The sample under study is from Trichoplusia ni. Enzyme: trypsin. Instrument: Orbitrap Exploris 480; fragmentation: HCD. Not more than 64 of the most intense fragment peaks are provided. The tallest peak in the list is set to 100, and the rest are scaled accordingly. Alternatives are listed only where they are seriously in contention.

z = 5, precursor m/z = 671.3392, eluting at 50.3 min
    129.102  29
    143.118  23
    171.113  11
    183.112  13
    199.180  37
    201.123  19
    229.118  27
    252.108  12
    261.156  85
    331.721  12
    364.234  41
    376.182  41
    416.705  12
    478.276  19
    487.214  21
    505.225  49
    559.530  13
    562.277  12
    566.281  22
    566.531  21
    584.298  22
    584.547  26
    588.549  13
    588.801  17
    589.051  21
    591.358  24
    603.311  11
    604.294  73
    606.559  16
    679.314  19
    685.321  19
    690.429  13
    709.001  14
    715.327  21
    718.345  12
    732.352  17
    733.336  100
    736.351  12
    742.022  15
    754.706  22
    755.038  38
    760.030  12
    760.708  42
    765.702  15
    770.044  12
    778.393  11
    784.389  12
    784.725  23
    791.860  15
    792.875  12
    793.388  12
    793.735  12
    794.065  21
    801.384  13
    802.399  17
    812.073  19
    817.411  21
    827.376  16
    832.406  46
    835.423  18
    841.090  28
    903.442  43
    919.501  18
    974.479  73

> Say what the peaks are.
261.156  y(2) +NK
376.182  y(3) +N(+0.98)
505.225  y(4) +E
604.294  y(5) +V
733.336  y(6) +E
832.406  y(7) +V
416.705  y(7)^2
903.442  y(8) +A
974.479  y(9) +A
364.234  b(3) +LIH
478.276  b(4) +N
591.358  b(5) +L
690.429  b(6) +V
919.501  b(8) +ND
801.384  b(14)^2
760.708  b(20)^3
793.735  b(21)^3 +V
817.411  b(22)^3 +A
841.090  b(23)^3 +A
129.102  y(1)-H2O
487.214  y(4)-H2O
715.327  y(6)-H2O
584.298  b(10)-NH3^2
792.875  b(14)-NH3^2
199.180  a(2)
143.118  VA-CO internal
171.113  VA internal
183.112  TV-H2O internal
201.123  TV internal
229.118  VE internal
252.108  HN internal
794.065  b(21)^3 iso1

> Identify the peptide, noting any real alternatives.
LIHNLVNDQHTNSDHKPTNTVAAVEVEN(+0.98)NK
Probability correct: 0.90
Alternatives: LIHNLVNDQHTNSDHKPTNTVAAVEVENN(+0.98)K, 0.05
The fragments leave the site open.

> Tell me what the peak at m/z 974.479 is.
Ion: y(9). m/z: 974.479. Corresponds to the last 9 residues (AAVEVENNK), charge 1+.